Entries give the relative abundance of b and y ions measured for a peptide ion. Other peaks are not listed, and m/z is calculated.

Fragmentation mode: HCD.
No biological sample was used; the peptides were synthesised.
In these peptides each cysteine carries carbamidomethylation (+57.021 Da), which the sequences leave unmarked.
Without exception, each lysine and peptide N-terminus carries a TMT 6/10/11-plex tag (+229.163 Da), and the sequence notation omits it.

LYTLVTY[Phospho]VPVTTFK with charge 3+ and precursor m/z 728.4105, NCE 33
	376.276,650 <y1>
	461.284,220 <y6^2>
	523.344,370 <y2>
	607.365,160 <b3>
	624.392,300 <y3>
	720.449,260 <b4>
	725.440,710 <y4>
	819.518,670 <b5>
	920.565,160 <b6>
	921.561,1000 <y6>
	1163.595,210 <b7>
	1262.663,300 <b8>

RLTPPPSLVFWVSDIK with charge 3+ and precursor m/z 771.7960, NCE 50
	193.639,70 <b1^2>
	300.705,70 <b3^2>
	349.232,140 <b4^2>
	376.276,630 <y1>
	386.271,250 <b1>
	397.758,1000 <b5^2>
	446.284,260 <b6^2>
	489.360,600 <y2>
	489.800,540 <b7^2>
	499.355,70 <b2>
	546.342,150 <b8^2>
	595.877,20 <b9^2>
	600.403,150 <b3>
	604.387,120 <y3>
	669.411,20 <b10^2>
	691.419,300 <y4>
	790.487,120 <y5>
	794.509,40 <b5>
	891.561,20 <b6>
	976.567,30 <y6>
	978.593,290 <b7>
	1091.677,150 <b8>
	1190.746,30 <b9>

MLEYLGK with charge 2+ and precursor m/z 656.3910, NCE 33
	361.211,1000 <b1>
	376.276,240 <y1>
	433.297,840 <y2>
	474.295,470 <b2>
	546.381,470 <y3>
	603.337,790 <b3>
	709.445,580 <y4>
	766.401,370 <b4>
	838.487,340 <y5>
	879.485,240 <b5>
	936.506,70 <b6>
	951.571,350 <y6>

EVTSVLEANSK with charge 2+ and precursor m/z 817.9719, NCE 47
	359.213,1000 <b1>
	376.276,170 <y1>
	458.281,350 <b2>
	463.308,150 <y2>
	559.329,310 <b3>
	577.351,80 <y3>
	646.361,410 <b4>
	648.388,90 <y4>
	745.429,150 <b5>
	777.430,40 <y5>
	858.513,70 <b6>
	890.514,20 <y6>
	987.556,30 <b7>